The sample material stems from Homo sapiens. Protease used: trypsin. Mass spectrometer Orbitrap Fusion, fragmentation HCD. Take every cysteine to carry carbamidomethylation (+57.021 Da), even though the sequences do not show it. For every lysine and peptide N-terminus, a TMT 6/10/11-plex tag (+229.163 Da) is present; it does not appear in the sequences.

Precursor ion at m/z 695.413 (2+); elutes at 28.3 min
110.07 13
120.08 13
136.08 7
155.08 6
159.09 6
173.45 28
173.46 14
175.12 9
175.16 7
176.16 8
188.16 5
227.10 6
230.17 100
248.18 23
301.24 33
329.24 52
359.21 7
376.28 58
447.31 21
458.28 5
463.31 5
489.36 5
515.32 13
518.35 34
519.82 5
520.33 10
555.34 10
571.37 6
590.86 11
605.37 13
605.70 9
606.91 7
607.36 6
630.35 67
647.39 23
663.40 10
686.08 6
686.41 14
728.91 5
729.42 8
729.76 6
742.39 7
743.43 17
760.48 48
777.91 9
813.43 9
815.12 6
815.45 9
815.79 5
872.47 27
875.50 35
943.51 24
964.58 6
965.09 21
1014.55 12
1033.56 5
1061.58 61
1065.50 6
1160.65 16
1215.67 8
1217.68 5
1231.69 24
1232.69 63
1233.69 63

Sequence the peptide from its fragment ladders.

At charge 2+, a precursor m/z of 695.413 gives a neutral mass of 1388.811 Da.

For the y series, read from the C-terminus and start from water plus a proton (19.018):
y1 376.28: +357.26 = K(+229.16)
y2 447.31: +71.03 = A
y3 518.35: +71.04 = A
y4 647.39: +129.04 = E
y5 760.48: +113.09 = L/I
y6 875.50: +115.02 = D
y7 1061.58: +186.08 = W
From the final y ion to the full peptide (MH+): 328.24 = V with the terminal +229.16

The b series is read from the N-terminus and starts from a proton (1.007):
b1 329.24: +328.23 = V with the terminal +229.16
b2 515.32: +186.08 = W
b3 630.35: +115.03 = D
b4 743.43: +113.08 = L/I
b5 872.47: +129.04 = E
b6 943.51: +71.04 = A
b7 1014.55: +71.04 = A
The whole peptide (MH+ - H2O) lies 357.26 above the last b ion, matching K(+229.16)

The matching sequence is VWDLEAAK, which has a calculated mass of 1388.807 Da. Telling L from I takes more than these masses.

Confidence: near certain
Fragment ions: immonium W = 159.09; cleaved tag = 230.17; a1 = 301.24; b1 = 329.24; y1 = 376.28; y2 = 447.31; b2 = 515.32; y3 = 518.35; b3 = 630.35; y4 = 647.39; precursor-H2O²⁺ = 686.41; b4 = 743.43; y5 = 760.48; b5 = 872.47; y6 = 875.50; b6 = 943.51; b7 = 1014.55; y7 = 1061.58